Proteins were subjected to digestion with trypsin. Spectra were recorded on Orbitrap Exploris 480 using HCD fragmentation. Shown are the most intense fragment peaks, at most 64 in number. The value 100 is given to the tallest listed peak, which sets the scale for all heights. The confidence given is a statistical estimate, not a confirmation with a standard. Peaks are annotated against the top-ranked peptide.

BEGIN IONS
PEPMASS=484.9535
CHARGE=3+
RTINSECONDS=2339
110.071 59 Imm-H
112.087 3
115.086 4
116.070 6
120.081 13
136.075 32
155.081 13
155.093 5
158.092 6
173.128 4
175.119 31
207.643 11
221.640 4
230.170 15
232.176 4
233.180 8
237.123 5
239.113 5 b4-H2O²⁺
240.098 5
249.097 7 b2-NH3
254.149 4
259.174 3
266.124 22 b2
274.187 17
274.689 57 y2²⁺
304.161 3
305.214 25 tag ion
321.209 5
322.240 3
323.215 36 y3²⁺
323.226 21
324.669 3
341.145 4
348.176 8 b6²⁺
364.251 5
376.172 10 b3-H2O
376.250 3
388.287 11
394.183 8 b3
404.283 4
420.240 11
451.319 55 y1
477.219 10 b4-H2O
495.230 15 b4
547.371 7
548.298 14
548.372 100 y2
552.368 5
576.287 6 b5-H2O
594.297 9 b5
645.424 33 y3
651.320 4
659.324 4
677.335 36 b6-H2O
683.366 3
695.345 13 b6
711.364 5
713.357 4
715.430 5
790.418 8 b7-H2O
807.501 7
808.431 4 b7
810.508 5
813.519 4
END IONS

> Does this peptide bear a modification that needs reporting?
Yes, the peptide has a TMTpro tag on K10.

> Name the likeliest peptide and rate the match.
HQQTVTIPPK[TMTpro]
Probability: 99%